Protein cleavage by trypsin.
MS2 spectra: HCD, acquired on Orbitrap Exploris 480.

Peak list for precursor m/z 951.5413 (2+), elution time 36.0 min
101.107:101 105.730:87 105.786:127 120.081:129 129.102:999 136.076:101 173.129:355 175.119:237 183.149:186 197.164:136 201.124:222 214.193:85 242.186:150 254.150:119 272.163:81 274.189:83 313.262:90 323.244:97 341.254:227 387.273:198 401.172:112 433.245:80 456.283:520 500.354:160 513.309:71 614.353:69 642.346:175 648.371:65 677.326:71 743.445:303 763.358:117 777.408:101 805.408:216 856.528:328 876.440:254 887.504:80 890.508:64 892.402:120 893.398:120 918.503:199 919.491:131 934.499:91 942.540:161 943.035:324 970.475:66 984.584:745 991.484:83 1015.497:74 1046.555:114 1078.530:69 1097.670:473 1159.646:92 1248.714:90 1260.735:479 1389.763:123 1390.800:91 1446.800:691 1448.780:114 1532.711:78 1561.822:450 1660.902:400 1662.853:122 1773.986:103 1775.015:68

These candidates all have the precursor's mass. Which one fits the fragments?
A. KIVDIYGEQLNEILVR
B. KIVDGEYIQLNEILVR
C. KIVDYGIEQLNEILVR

B, KIVDGEYIQLNEILVR. b and y ions matched in the spectrum: 18 for A, 24 for B and 18 for C.

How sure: confident
Interpreted peaks: a1 at 101.107; imm Y at 136.076; y1 at 175.119; a2 at 214.193; b2 at 242.186; y2 at 274.189; a3 at 313.262; b3-18 at 323.244; b3 at 341.254; y3 at 387.273; b4 at 456.283; y4 at 500.354; b5 at 513.309; a6 at 614.353; b6 at 642.346; y6 at 743.445; b7 at 805.408; y7 at 856.528; y15^2 at 887.504; b8 at 918.503; precursor-18^2 at 942.540; precursor-17^2 at 943.035; y8 at 984.584; b9 at 1046.555; y9 at 1097.670; b10 at 1159.646; y10 at 1260.735; y11 at 1389.763; y12 at 1446.800; y13 at 1561.822; y14 at 1660.902; y15 at 1773.986